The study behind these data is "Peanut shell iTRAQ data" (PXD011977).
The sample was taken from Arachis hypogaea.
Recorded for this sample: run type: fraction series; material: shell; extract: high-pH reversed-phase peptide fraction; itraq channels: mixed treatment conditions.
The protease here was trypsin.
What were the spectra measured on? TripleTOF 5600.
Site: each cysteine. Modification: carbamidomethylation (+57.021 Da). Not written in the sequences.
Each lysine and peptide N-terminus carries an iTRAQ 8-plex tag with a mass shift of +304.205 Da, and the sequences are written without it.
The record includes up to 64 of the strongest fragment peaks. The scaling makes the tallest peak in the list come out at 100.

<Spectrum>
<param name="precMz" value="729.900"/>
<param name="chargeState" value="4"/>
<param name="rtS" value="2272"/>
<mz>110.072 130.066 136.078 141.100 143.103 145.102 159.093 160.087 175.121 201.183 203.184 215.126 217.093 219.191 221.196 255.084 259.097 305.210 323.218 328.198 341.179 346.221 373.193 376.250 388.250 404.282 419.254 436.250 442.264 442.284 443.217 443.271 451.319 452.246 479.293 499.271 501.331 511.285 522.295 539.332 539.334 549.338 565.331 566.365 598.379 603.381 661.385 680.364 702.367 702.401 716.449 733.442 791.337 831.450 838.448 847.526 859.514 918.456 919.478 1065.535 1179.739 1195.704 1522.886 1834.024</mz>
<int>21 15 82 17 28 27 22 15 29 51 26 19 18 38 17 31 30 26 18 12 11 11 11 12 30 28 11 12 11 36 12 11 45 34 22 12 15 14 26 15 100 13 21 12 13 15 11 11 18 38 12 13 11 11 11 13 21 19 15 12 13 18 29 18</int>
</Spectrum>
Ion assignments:
175.121,y1
442.284,y4
539.332,y5
702.401,y6
831.450,y7
918.456,y8
1065.535,y9
436.250,b1
549.338,b2
1179.739,b5
1522.886,b8
328.198,y3-17
522.295,y5-17
1834.024,b11-18
136.078,immonium Y
305.210,intact tag
Peptide candidates: {"MIPTKPM(ox)VVETFSEYPPLGR": "uncertain", "M(ox)IPTKPMVVETFSEYPPLGR": "uncertain"}
The peaks do not settle the modification site.